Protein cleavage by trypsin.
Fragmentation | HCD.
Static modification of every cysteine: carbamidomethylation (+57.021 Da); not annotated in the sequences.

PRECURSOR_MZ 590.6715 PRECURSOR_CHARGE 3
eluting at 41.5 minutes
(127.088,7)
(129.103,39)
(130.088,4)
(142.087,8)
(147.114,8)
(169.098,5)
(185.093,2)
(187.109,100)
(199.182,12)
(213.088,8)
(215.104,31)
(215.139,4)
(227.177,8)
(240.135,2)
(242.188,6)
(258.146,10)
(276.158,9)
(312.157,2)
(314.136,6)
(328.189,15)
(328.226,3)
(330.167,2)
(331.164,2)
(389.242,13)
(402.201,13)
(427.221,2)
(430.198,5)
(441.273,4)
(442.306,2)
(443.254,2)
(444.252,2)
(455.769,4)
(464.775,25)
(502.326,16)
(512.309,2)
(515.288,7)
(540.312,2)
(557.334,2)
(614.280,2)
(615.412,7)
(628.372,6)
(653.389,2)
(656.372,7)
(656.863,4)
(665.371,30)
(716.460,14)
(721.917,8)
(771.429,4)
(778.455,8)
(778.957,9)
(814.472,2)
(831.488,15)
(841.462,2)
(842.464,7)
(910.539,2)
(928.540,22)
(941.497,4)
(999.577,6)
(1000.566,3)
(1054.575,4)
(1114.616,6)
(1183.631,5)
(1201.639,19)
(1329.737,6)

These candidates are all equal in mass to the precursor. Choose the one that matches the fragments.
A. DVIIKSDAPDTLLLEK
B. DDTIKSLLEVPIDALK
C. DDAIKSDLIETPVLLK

Answer A: DVIIKSDAPDTLLLEK.

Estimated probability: 99%
Matched peaks:
  129.10 y1-H2O+
  130.09 y1-NH3+
  147.11 y1+
  169.10 internal AP
  185.09 internal PD-CO
  187.11 a2+
  199.18 internal II-CO
  213.09 internal PD
  215.10 b2+
  215.14 internal TL
  227.18 internal II
  242.19 internal IK
  258.15 y2-H2O+
  276.16 y2+
  312.16 internal DTL-H2O
  314.14 internal PDT
  328.19 b3+
  328.23 internal TLL
  330.17 internal DTL
  331.16 internal KSD
  389.24 y3+
  402.20 internal KSDA
  427.22 internal PDTL
  441.27 b4+
  442.31 internal IIKS
  443.25 internal DTLL
  444.25 internal IKSD
  455.77 y8-H2O++
  464.78 y8++
  502.33 y4+
  615.41 y5+
  653.39 internal PDTLLL
  656.37 y12-H2O++
  656.86 y12-NH3++
  665.37 y12++
  716.46 y6+
  721.92 y13++
  771.43 b7+
  778.46 y14++
  778.96 y14++ isotope
  814.47 a8+
  831.49 y7+
  842.46 b8+
  910.54 y8-H2O+
  928.54 y8+
  999.58 y9+
  1114.62 y10+
  1183.63 y11-H2O+
  1201.64 y11+
  1329.74 y12+